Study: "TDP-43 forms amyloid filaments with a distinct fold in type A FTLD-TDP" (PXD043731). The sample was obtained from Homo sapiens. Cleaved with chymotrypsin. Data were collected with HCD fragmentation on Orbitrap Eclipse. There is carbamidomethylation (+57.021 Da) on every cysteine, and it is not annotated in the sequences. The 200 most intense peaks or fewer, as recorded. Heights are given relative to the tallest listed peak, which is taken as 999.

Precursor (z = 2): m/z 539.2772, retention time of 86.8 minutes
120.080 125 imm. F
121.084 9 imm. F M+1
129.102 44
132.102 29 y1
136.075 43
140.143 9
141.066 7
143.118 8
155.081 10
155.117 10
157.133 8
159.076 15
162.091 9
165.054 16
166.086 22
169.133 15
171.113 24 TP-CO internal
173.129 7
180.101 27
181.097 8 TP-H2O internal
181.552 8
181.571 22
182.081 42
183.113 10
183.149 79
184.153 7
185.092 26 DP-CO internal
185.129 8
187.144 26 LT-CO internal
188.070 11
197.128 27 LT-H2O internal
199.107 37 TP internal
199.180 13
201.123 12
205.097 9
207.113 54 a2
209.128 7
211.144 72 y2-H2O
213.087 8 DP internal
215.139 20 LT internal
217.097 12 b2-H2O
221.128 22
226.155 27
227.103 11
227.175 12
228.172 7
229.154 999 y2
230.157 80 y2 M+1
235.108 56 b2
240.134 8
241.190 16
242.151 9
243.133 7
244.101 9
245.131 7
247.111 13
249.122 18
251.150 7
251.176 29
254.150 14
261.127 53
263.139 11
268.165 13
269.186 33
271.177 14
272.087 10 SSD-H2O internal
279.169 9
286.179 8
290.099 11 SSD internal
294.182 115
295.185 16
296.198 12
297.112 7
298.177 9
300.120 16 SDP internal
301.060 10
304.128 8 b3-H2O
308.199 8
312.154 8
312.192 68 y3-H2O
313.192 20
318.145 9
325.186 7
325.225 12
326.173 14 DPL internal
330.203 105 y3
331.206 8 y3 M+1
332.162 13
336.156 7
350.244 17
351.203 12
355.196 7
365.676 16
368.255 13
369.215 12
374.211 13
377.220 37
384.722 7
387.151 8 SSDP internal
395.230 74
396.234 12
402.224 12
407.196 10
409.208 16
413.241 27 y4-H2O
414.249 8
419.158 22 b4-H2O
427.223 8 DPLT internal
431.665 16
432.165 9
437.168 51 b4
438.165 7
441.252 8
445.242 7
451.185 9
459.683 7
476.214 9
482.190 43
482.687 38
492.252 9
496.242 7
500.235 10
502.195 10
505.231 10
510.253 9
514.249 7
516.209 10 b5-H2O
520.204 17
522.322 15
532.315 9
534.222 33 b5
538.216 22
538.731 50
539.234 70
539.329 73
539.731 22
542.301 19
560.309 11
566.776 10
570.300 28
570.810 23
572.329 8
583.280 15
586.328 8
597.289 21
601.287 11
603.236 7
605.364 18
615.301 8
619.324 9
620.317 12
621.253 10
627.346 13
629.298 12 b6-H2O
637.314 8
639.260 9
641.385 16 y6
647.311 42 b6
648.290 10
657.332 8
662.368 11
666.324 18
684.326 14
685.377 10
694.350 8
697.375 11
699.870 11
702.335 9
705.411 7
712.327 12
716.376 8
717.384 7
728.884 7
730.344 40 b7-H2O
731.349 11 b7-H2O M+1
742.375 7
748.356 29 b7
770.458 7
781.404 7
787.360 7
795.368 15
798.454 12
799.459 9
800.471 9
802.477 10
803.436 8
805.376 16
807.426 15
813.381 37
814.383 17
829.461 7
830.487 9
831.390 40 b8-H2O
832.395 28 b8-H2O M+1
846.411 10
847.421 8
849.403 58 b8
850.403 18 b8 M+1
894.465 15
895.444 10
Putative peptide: FSSDPLTTPL
Reliability: 99%
Share of listed intensity explained: 48%; Residues whose order the peaks leave open: F1-S2, S3-D4